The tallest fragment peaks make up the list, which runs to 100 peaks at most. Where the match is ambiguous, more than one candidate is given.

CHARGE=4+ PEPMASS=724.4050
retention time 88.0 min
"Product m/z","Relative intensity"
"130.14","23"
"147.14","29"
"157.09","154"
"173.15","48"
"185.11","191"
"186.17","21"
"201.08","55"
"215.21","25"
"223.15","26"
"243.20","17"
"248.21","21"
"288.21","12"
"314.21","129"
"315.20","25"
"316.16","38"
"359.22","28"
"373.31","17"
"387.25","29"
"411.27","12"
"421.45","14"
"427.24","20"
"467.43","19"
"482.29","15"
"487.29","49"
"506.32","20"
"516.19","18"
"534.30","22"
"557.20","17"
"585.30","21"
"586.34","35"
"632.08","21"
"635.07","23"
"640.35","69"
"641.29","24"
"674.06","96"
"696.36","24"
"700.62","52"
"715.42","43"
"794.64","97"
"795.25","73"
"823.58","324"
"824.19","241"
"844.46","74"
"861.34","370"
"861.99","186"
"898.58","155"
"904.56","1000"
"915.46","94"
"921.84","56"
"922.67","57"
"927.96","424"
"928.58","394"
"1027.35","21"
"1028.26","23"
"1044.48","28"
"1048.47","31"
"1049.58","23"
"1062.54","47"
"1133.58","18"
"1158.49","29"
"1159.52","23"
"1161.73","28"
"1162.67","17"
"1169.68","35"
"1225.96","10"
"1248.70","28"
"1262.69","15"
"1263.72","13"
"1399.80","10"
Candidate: IAELSGNRPLTVIMHTIFQERDLLK 99%
Formula: C129H216N36O37S; Precursor mass error: +2.1 ppm; Share of listed intensity explained: 62%; Backbone bonds with an ion: 13 of 24
Interpreted peaks:
| m/z | ion |
|---|---|
| 130.14 | y1-17 |
| 147.14 | y1 |
| 157.09 | a2 |
| 185.11 | b2 |
| 314.21 | b3 |
| 373.31 | y3 |
| 387.25 | y6^2 |
| 427.24 | b4 |
| 632.08 | y10^2 |
| 674.06 | b13-18^2 |
| 700.62 | y11^2 |
| 794.64 | y20^3 |
| 823.58 | y21^3 or b8-18 |
| 861.34 | y22^3 |
| 898.58 | y23-18^3 or y23-17^3 |
| 904.56 | y23^3 |
| 915.46 | b17-17^2 or b17-18^2 |
| 922.67 | y15^2 |
| 927.96 | y24^3 |
| 1048.47 | y8 |
| 1049.58 | y8 M+1 |
| 1161.73 | y9 |
| 1162.67 | y9 M+1 |
| 1399.80 | y11 |

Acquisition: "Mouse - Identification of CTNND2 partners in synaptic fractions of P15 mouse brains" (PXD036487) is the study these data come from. The specimen is from Mus musculus. Experimental condition: strain: Swiss; material: brain synaptic membrane fraction; time: postnatal day 15. The protein sample was treated with trypsin for digestion. The peptide ions were fragmented by HCD; the mass spectrometer was Orbitrap Fusion. Fragment m/z values are accurate only to about 0.5.